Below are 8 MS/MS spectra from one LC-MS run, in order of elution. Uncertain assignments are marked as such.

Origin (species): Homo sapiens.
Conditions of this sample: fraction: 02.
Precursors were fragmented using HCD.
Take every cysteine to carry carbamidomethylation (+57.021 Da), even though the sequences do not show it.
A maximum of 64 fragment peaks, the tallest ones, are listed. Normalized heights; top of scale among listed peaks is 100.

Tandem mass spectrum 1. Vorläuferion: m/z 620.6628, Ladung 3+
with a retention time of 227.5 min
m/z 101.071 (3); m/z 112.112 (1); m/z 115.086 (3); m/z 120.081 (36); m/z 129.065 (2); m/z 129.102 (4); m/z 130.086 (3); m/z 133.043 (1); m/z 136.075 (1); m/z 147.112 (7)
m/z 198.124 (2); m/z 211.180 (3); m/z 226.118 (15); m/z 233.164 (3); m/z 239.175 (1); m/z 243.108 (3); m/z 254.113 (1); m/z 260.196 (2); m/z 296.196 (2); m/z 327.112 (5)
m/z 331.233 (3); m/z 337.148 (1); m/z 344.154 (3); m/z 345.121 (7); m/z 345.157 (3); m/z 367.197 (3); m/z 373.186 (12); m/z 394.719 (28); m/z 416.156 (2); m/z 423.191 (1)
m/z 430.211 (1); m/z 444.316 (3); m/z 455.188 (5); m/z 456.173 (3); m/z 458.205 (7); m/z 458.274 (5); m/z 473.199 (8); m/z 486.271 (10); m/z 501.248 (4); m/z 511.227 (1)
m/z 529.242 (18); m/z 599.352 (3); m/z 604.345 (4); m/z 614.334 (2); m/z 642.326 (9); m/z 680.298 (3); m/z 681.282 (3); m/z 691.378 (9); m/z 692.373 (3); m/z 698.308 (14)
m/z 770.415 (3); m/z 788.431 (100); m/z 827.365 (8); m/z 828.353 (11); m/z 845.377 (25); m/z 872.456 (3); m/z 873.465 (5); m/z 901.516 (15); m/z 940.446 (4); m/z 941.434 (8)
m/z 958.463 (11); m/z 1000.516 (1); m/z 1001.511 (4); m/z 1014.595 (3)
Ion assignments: y1 = 147.112, y2 = 260.196, y3 = 331.233, y4 = 444.316, y5 = 604.345, y6 = 691.378, y7 = 788.431, y7^2 = 394.719, y8 = 901.516, y9 = 1014.595, b2 = 129.065, b3 = 243.108, b4 = 344.154, b5 = 473.199, b7 = 698.308, b8 = 845.377, b9 = 958.463, y1-18 = 129.102, y1-17 = 130.086, y7-18 = 770.415, b5-18 = 455.188, b5-17 = 456.173, b7-18 = 680.298, b7-17 = 681.282, b8-18 = 827.365, b8-17 = 828.353, b9-18 = 940.446, b9-17 = 941.434, a2 = 101.071, int PQ-28 = 198.124, int PQ = 226.118, int PSC-18 = 327.112, int PSC = 345.121, int CIA = 345.157, int PQF = 373.186, int IPSC = 458.205, int PQFI = 486.271, int PSCIA = 529.242, int PQFII = 599.352, int PSCIAI = 642.326, immonium F = 120.081, immonium C(cam) = 133.043
Plausible peptides:
  AGNTEPQFIIPSCIAIK as its M+1 isotope (confidence 0.90)
Elemental formula: C83H135N21O25S
Bonds covered: 14 of 16
Species: Homo sapiens
Order not fixed by the main ion series: A1-G2, P6-Q7

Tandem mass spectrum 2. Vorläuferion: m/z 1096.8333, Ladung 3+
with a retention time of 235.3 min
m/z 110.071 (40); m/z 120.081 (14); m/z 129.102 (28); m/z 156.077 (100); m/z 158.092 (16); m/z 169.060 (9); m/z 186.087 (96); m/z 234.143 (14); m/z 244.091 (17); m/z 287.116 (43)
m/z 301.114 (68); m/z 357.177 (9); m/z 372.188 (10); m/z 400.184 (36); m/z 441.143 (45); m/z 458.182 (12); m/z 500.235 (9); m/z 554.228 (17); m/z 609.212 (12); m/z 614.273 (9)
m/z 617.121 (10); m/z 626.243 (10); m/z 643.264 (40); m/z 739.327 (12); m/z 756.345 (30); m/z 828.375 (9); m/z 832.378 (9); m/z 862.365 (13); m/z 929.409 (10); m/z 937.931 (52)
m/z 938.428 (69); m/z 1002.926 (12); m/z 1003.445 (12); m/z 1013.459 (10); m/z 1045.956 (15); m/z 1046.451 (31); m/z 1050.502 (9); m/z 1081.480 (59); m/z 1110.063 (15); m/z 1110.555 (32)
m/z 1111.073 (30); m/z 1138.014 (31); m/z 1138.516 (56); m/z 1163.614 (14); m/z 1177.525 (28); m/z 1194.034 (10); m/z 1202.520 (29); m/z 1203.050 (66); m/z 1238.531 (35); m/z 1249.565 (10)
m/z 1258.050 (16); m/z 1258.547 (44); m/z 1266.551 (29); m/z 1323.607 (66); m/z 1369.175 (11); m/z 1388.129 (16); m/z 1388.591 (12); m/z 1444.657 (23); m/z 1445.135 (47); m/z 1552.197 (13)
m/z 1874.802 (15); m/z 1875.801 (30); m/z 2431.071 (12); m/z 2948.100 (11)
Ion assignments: y1 = 156.077, y2 = 287.116, y7 = 862.365, y10 = 1238.531, y16 = 1874.802, y16^2 = 937.931, y18^2 = 1045.956, y19^2 = 1081.480, y20^2 = 1138.014, y21^2 = 1202.520, y22^2 = 1266.551, b2 = 186.087, b3 = 301.114, b4 = 400.184, b6 = 643.264, b7 = 756.345, b9 = 1013.459, b26^2 = 1444.657, y16-17^2 = 929.409, y21-17^2 = 1194.034, y22-17^2 = 1258.050, b2-17 = 169.060, b6-17 = 626.243, b7-17 = 739.327, a2 = 158.092, a4 = 372.188, int NE = 244.091, int NEL = 357.177, int ELQE = 500.235, immonium H = 110.071, immonium F = 120.081, y16^2 iso1 = 938.428, y18^2 iso1 = 1046.451, y20^2 iso1 = 1138.516, y22-17^2 iso1 = 1258.547, y16 iso1 = 1875.801
Plausible peptides:
  NADVNELQEIASEPDSTHVYNVAEFDLMH as its M+1 isotope (confidence 0.85)
Elemental formula: C141H211N37O52S
Bonds covered: 15 of 28
Species: Homo sapiens
Order not fixed by the main ion series: N1-A2, N5-E6, S12-E13, P14-V19, Y20-V22, A23-D26

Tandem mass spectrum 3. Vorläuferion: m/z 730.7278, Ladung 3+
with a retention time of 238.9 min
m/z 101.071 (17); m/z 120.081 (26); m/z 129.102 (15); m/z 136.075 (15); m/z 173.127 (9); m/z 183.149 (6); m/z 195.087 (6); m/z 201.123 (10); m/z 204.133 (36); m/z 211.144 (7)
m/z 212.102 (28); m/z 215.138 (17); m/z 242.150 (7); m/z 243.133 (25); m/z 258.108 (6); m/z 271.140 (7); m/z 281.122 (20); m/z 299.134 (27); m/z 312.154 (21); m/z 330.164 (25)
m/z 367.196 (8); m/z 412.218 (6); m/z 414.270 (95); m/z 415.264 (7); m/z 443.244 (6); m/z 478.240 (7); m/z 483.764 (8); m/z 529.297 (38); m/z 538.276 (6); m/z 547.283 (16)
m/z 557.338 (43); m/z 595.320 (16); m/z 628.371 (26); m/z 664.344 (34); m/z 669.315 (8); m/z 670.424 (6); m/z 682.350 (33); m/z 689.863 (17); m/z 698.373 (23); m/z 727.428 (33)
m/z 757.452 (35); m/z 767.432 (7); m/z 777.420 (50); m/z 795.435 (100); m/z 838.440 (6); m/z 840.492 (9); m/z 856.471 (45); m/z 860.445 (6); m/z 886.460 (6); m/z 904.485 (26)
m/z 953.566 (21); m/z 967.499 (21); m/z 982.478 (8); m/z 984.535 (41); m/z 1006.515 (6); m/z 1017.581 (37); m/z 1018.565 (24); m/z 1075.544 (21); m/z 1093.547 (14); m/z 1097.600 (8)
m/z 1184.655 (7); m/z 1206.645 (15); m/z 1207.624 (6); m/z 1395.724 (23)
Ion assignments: y2 = 204.133, y4 = 414.270, y5 = 529.297, y6 = 628.371, y7 = 727.428, y8 = 856.471, y9 = 984.535, y11 = 1184.655, y13 = 1395.724, y13^2 = 698.373, b2 = 195.087, b6 = 595.320, b7 = 682.350, b8 = 795.435, b10 = 1006.515, b11 = 1093.547, b11^2 = 547.283, b12 = 1206.645, y1-18 = 129.102, y9-17 = 967.499, y9-18^2 = 483.764, y13-17^2 = 689.863, b5-18 = 478.240, b7-18 = 664.344, b8-18 = 777.420, b11-18 = 1075.544, b11-18^2 = 538.276, int IS-28 = 173.127, int LP-28 = 183.149, int IS = 201.123, int LP = 211.144, int PN = 212.102, int LQ = 242.150, int QE = 258.108, int PNS-18 = 281.122, int PNS = 299.134, int VDP = 312.154, int SLPN = 412.218, int PNSLQE = 669.315, immonium Q = 101.071
Plausible peptides:
  HGISTVSLPNSLQEVVDPLGK (confidence 0.99)
Elemental formula: C96H160N26O32
Bonds covered: 13 of 20
Species: Homo sapiens
Order not fixed by the main ion series: H1-G2, I3-V6, P9-N10, P18-L19, G20-K21

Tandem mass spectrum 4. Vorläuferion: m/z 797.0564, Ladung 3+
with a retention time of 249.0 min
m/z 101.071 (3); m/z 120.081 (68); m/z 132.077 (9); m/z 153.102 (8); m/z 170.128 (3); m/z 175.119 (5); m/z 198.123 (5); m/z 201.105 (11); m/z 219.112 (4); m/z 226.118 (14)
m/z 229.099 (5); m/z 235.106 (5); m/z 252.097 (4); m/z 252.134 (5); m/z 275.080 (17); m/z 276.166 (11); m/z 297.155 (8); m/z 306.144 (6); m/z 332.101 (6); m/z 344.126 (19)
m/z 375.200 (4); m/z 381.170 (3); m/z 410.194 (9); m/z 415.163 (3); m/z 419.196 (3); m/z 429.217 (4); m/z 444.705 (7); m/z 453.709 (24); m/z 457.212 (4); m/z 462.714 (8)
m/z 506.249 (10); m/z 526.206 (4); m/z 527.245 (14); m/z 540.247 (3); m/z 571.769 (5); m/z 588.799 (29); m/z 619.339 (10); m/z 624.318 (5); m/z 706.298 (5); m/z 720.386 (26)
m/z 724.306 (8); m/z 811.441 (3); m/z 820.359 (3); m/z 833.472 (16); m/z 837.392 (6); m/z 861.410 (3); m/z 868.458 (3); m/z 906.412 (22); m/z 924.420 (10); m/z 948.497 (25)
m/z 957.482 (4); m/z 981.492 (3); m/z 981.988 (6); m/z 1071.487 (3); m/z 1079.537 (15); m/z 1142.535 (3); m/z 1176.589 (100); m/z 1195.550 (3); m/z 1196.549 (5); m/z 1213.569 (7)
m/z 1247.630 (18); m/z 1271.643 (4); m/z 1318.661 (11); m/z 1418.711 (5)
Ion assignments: y1 = 175.119, y2 = 276.166, y5 = 619.339, y6 = 720.386, y7 = 833.472, y8 = 948.497, y9 = 1079.537, y10 = 1176.589, y10^2 = 588.799, y11 = 1247.630, y11^2 = 624.318, y12 = 1318.661, b2 = 275.080, b3 = 332.101, b5 = 526.206, b7 = 724.306, b8 = 837.392, b9 = 924.420, b10 = 1071.487, b11 = 1142.535, b12 = 1213.569, b7-18 = 706.298, b8-17 = 820.359, b9-18 = 906.412, b12-18 = 1195.550, int PM-28 = 201.105, int FA = 219.112, int PM = 229.099, int SF = 235.106, int GPP = 252.134, int SFA = 306.144, int PMD = 344.126, int APMD = 415.163, int PMDI = 457.212, immonium F = 120.081
Plausible peptides:
  NCGPPPTLSFAAPMDITLTETR (confidence 0.99)
Elemental formula: C103H165N27O34S2
Bonds covered: 16 of 21
Species: Homo sapiens
Order not fixed by the main ion series: N1-C2, P6-T7, L18-E20

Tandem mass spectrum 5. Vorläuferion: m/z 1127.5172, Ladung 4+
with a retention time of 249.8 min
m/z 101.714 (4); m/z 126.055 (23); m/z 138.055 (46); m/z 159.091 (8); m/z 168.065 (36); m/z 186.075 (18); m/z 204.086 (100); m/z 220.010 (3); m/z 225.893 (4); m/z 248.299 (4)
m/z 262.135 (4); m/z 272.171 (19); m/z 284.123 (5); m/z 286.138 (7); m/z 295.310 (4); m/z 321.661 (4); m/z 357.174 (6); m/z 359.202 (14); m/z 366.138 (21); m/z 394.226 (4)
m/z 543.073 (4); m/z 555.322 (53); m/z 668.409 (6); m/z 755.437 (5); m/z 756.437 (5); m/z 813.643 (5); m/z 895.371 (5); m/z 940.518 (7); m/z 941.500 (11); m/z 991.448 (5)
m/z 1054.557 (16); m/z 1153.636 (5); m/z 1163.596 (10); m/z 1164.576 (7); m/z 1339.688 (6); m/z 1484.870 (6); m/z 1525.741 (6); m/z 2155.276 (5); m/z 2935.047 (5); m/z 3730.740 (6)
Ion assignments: y2 = 272.171, y3 = 359.202, y5 = 555.322, y6 = 668.409, y7 = 755.437, y9 = 940.518, y10 = 1054.557, y11 = 1153.636, int DAV = 286.138, int DAVA = 357.174, immonium W = 159.091
Plausible peptides:
  (carb)-NNSNPVEDKDAVAFTCEPETQNTTYLWWVNGQSLPVSPR (confidence 0.60)

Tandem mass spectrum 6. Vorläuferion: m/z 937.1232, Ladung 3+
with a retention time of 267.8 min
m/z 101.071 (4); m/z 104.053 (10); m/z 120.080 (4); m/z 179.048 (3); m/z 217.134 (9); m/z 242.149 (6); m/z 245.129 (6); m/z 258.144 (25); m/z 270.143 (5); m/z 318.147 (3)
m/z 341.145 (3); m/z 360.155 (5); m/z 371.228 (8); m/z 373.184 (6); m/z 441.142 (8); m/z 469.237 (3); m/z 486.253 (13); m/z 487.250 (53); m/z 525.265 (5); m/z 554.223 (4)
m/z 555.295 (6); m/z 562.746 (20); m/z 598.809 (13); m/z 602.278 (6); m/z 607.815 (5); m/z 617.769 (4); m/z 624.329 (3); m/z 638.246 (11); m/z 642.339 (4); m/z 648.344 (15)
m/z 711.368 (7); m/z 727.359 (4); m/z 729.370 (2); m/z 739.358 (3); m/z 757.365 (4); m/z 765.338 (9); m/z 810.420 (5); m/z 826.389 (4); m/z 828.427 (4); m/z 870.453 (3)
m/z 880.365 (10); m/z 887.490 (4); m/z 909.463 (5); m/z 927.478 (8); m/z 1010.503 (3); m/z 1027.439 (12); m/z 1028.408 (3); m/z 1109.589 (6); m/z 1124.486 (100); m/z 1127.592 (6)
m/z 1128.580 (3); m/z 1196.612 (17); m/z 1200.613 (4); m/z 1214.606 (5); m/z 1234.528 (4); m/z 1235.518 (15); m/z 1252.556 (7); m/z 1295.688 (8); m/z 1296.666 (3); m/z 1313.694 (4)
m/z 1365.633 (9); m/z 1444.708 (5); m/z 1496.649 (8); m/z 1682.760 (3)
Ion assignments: y4 = 487.250, y5 = 602.278, y6 = 765.338, y7 = 880.365, y8 = 1027.439, y9 = 1124.486, y9^2 = 562.746, y10 = 1252.556, y11 = 1365.633, y12 = 1496.649, y14 = 1682.760, b3 = 258.144, b4 = 371.228, b5 = 486.253, b8 = 727.359, b10 = 927.478, b12 = 1127.592, b13 = 1214.606, b14 = 1313.694, y4-18 = 469.237, y10-18 = 1234.528, y10-17 = 1235.518, y10-18^2 = 617.769, b10-18 = 909.463, b11-18 = 1010.503, b12-18 = 1109.589, b13-18 = 1196.612, b14-18 = 1295.688, int ML-28 = 217.134, int LQ = 242.149, int ML = 245.129, int SVM = 318.147, int PNE = 341.145, int PFD = 360.155, int QPF = 373.184, int PFDYD = 638.246, immonium Q = 101.071, immonium M = 104.053, immonium F = 120.080
Plausible peptides:
  SGIIDPGSTVTVSVMLQPFDYDPNEK (confidence 0.99)
Elemental formula: C124H193N29O43S
Bonds covered: 16 of 25
Species: Homo sapiens
Order not fixed by the main ion series: S1-I3, P6-S8, T9-V10, T11-V12, P23-K26

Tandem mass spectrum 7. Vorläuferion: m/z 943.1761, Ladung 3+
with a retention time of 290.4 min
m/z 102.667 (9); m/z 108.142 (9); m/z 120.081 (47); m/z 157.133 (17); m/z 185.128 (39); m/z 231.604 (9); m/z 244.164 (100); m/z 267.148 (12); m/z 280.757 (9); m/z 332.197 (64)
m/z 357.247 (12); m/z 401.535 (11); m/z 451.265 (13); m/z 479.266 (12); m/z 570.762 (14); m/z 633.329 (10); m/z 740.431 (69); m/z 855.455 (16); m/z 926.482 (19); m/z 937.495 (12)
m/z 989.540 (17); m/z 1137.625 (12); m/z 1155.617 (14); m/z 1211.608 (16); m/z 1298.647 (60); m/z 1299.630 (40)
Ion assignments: y2 = 244.164, y3 = 357.247, y7 = 740.431, y8 = 855.455, y9 = 926.482, y12 = 1211.608, y13 = 1298.647, b2 = 185.128, b3 = 332.197, b4 = 479.266, b10 = 989.540, a2 = 157.133, a4 = 451.265, immonium F = 120.081
Plausible peptides:
  AIFFPAATGILAGANISGDLADPQSAIPK as its M+1 isotope (confidence 0.90)
Elemental formula: C129H204N32O39
Bonds covered: 11 of 28
Species: Homo sapiens
Order not fixed by the main ion series: A1-I2, P5-I10, L11-I16, G18-L20, P23-A26, P28-K29

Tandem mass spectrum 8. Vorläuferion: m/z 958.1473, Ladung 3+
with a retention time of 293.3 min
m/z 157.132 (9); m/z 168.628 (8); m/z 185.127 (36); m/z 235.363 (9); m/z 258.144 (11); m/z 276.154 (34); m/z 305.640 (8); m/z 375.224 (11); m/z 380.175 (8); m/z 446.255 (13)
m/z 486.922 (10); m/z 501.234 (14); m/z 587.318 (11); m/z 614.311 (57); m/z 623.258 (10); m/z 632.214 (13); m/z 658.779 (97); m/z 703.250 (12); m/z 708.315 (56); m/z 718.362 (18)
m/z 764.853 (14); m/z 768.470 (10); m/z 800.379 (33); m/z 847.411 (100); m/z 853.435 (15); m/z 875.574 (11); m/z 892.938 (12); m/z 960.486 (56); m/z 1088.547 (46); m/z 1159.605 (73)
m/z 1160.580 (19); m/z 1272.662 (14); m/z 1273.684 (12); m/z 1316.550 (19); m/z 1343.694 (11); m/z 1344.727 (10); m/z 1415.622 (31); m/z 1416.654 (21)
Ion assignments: y2 = 276.154, y3 = 375.224, y4 = 446.255, y7 = 718.362, y8 = 847.411, y9 = 960.486, y10 = 1088.547, y11 = 1159.605, y12 = 1272.662, y13 = 1343.694, y2-18 = 258.144, int LA-28 = 157.132, int LA = 185.127, int PCMEN = 632.214, int PCMENA = 703.250
Plausible peptides:
  (ac)-ISSGDLPCMENAVLALAQIENSAAVEK (confidence 0.90)
Elemental formula: C121H202N32O44S2
Bonds covered: 10 of 26
Species: Homo sapiens
Order not fixed by the main ion series: I1-L14, N21-A23, E26-K27